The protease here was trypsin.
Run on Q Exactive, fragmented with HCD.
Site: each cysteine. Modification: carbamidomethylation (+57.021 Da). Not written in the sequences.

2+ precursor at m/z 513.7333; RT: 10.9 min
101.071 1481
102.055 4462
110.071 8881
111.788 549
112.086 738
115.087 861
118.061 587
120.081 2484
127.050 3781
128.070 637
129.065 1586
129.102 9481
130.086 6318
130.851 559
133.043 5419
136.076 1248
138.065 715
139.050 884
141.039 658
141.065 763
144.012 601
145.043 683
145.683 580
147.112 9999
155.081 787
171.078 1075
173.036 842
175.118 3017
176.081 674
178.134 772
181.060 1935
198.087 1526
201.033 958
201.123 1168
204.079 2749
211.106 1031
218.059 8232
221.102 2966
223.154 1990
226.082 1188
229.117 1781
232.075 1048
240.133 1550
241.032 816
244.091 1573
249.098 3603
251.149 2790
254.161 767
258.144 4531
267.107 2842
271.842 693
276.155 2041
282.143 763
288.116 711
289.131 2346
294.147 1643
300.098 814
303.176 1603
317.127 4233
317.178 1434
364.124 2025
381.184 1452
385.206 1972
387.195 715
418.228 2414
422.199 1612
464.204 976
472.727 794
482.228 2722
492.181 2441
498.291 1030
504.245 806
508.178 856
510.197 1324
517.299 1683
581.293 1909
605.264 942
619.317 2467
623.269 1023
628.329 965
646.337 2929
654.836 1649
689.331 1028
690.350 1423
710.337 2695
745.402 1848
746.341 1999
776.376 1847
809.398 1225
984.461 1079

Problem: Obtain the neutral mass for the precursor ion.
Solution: 1025.452 Da; that is (m/z − 1.00728) times 2.

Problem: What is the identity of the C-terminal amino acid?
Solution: Lysine, symbol K.

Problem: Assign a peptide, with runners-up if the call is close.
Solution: CGVEVTSM[Oxidation]K
Conf.: secure, 99%

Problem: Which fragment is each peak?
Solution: 102.055 -> imm E | 129.102 -> y1-18 | 130.086 -> y1-17 | 133.043 -> a1 | 147.112 -> y1 | 218.059 -> b2 | 282.143 -> y5-18^2 | 289.131 -> a3 | 294.147 -> y2 | 317.127 -> b3 | 385.206 -> int(GVEV) | 418.228 -> y4-64 | 482.228 -> y4 | 517.299 -> y5-64 | 581.293 -> y5 | 646.337 -> y6-64 | 710.337 -> y6 | 745.402 -> y7-64 | 809.398 -> y7

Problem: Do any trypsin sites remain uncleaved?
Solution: None were missed.

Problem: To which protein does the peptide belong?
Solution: Long-chain-fatty-acid--CoA ligase 1 (ACSL1, P33121), residues 241 to 249.

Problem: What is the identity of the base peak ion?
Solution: m/z 147.112 is identified as y1, representing the last residue (K), charge 1+.

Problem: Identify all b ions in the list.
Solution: b2 and b3.